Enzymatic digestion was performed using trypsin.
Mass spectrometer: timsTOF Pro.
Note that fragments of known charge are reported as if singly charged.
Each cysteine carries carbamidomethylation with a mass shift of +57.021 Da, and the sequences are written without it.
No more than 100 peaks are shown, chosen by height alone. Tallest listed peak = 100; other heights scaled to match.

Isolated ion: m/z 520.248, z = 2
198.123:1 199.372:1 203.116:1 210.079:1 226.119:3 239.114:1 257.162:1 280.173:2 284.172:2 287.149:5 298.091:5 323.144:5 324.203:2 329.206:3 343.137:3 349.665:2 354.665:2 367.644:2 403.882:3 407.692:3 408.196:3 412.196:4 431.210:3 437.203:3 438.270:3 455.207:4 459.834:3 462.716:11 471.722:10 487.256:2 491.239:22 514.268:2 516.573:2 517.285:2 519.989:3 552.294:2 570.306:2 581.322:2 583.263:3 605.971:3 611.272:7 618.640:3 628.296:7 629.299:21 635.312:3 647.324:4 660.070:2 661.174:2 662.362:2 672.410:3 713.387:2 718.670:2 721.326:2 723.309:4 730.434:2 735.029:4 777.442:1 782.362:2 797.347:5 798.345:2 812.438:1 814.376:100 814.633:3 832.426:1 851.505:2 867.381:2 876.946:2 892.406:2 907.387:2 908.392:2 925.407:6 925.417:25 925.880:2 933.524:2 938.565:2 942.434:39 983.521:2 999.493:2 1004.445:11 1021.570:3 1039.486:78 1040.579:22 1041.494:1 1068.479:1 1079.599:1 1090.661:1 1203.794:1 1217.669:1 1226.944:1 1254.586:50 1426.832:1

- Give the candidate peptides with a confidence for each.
  PQWHCGVR
Confidence in the match: 95%
Runners-up: none close

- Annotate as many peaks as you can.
  y4 at 491.239 | y5 at 628.296 | y6 at 814.376 | y6^2 at 407.692 | y7 at 942.434 | y7^2 at 471.722 | b2 at 226.119 | b3 at 412.196 | y2-NH3 at 257.162 | y5-NH3 at 611.272 | y6-NH3 at 797.347 | y7-NH3 at 925.407 | a2 at 198.123 | prec at 1039.486 | y6^2 13C at 408.196 | y6-NH3 13C at 798.345